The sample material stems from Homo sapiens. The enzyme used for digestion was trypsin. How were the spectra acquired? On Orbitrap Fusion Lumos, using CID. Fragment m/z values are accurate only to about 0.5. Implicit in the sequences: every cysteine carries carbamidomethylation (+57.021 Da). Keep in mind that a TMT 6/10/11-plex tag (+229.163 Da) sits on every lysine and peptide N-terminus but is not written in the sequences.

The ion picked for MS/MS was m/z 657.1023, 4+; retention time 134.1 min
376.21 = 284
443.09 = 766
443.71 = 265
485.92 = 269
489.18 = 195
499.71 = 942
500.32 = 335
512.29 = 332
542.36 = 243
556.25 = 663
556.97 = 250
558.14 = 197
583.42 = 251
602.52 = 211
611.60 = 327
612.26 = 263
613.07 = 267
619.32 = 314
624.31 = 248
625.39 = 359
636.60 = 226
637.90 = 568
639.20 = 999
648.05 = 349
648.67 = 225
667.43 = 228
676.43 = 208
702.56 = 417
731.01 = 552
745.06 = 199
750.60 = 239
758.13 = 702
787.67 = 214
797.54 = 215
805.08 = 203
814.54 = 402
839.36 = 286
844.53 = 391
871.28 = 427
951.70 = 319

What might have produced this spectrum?
ELFHELIYEGINVDVIHAER
Conf.: 0.99

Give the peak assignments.
y13^2+ 758.13 | b7^2+ 556.25 | b8^2+ 637.90 | b10^2+ 731.01 | y15^2+ 871.28 | b9^2+ 702.56 | y14^2+ 814.54 | b12^2+ 844.53 | y5 625.39 | y4 512.29 | y11^2+ 611.60 | b14^2+ 951.70 | b3 619.32 | y7 839.36 | y10^2+ 583.42 | y16^3+ 624.31 | y12-H2O^2+ 667.43 | b11^2+ 787.67 | y12^2+ 676.43

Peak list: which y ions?
y4, y5, y7, y10, y11, y12, y13, y14, y15 and y16.